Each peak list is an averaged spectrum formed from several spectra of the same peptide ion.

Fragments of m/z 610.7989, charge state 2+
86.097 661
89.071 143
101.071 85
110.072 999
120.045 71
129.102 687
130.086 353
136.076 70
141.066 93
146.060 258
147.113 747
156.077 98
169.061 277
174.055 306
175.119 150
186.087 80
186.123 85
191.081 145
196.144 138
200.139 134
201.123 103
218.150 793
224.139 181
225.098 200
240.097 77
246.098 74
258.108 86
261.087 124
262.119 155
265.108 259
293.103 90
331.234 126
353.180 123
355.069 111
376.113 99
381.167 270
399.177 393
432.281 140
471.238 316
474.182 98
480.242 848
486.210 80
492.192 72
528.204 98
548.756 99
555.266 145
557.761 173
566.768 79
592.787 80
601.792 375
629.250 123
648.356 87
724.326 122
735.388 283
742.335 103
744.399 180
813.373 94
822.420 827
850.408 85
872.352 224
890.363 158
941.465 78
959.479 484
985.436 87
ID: AW(kyn)HSSSETIAK, 99%
Mods: oxidation to kynurenine on W2
Elemental formula: C52H81N15O19
Organism: Escherichia coli
Residues the ladder does not order: A1-W2, S6-E7
Marked peaks:
86.097 661 imm. L/I
89.071 143 n/a
101.071 85 n/a
110.072 999 imm. H
120.045 71 n/a
129.102 687 y1-H2O
130.086 353 y1-NH3
136.076 70 n/a
141.066 93 n/a
146.060 258 n/a
147.113 747 y1
156.077 98 n/a
169.061 277 n/a
174.055 306 n/a
175.119 150 n/a
186.087 80 n/a
186.123 85 n/a
191.081 145 n/a
196.144 138 n/a
200.139 134 y2-H2O
201.123 103 y2-NH3
218.150 793 y2
224.139 181 n/a
225.098 200 internal HS
240.097 77 n/a
246.098 74 n/a
258.108 86 n/a
261.087 124 n/a
262.119 155 b2
265.108 259 n/a
293.103 90 n/a
331.234 126 y3
353.180 123 n/a
355.069 111 n/a
376.113 99 n/a
381.167 270 b3-H2O
399.177 393 b3
432.281 140 y4
471.238 316 y9-H2O²⁺
474.182 98 n/a
480.242 848 y9²⁺
486.210 80 b4
492.192 72 n/a
528.204 98 n/a
548.756 99 n/a
555.266 145 n/a
557.761 173 n/a
566.768 79 y10-NH3²⁺
592.787 80 n/a
601.792 375 prec-H2O²⁺
629.250 123 n/a
648.356 87 y6
724.326 122 n/a
735.388 283 y7
742.335 103 n/a
744.399 180 n/a
813.373 94 n/a
822.420 827 y8
850.408 85 n/a
872.352 224 b8-H2O
890.363 158 b8
941.465 78 y9-H2O
959.479 484 y9
985.436 87 b9-H2O

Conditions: The sample originates from Escherichia coli. The method of fragmentation was HCD.